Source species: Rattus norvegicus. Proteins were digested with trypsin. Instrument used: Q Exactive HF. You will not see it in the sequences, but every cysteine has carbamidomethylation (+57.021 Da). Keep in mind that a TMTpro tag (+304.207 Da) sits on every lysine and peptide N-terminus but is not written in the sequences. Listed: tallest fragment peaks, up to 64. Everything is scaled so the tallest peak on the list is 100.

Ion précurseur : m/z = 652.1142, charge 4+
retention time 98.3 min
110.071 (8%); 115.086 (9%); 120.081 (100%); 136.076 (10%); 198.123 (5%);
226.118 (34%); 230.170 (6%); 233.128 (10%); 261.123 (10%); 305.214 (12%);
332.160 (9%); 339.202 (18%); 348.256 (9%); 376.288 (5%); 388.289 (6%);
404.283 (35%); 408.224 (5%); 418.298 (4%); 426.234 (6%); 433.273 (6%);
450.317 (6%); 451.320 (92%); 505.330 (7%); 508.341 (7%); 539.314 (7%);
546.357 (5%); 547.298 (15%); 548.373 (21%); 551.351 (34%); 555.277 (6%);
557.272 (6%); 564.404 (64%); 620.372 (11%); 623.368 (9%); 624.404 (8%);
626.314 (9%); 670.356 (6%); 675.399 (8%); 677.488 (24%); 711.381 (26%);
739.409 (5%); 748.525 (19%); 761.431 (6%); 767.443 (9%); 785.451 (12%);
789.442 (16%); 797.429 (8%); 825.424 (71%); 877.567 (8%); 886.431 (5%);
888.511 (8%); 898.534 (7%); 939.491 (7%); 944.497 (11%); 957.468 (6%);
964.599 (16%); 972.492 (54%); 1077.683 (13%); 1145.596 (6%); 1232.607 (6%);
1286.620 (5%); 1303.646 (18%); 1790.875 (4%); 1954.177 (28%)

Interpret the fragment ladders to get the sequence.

The precursor is at m/z 652.1142, its charge is 4+, and its neutral mass is 2604.428 Da.

y fragments, read from the C-terminus, starting with one water and one proton (19.018):
y1 451.320: +432.302 = K(+304.21)
y2 564.404: +113.084 = L/I
y3 677.488: +113.084 = L/I
y4 748.525: +71.037 = A
y5 877.567: +129.042 = E
y6 964.599: +87.032 = S
y7 1077.683: +113.084 = L/I
MH+ minus the last y ion: 1527.75 = a gap, not read here

We read the b series from the N-terminus, starting from a proton (1.007):
b1 404.283: +403.276 = V with the terminal +304.21
b2 551.351: +147.068 = F
b3 711.381: +160.030 = C(+57.02)
b4 825.424: +114.043 = N
b5 972.492: +147.068 = F
b7 1232.607: +260.115 = a gap consistent with L/I + M(+15.99), or P + Y
b8 1303.646: +71.039 = A

Across the two ladders, b 1303.646 to the complement of y 1077.683: 225.11 = a gap consistent with P + Q

Reading, N- to C-terminus: VFCNF[gap 260.115]A[gap 225.11]LSEALLK (unresolved stretches are given as masses). Each L may be isoleucine.

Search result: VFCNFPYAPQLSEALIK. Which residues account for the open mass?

260.115 Da is PY, whose residues add up to 260.116.
225.11 Da is PQ, whose residues add up to 225.111.
The whole peptide comes to 2604.427 Da, against 2604.428 measured.

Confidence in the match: 99%
Interpreted peaks:
mz,ion
120.081,immonium F
451.320,y1+
825.424,b4+
564.404,y2+
972.492,b5+
404.283,b1+
226.118,PQ internal
551.351,b2+
711.381,b3+
677.488,y3+
748.525,y4+
1303.646,b8+
339.202,PQL internal
964.599,y6+
1077.683,y7+
305.214,tag ion
944.497,a5+
233.128,PY-CO internal
261.123,PY internal
136.076,immonium Y
626.314,PQLSEA internal
332.160,PYA internal
877.567,y5+
797.429,a4+
557.272,PYAPQ internal
1232.607,b7+
670.356,PYAPQL internal
426.234,PQLS internal
555.277,PQLSE internal
1286.620,b8-NH3+
198.123,PQ-CO internal
376.288,a1+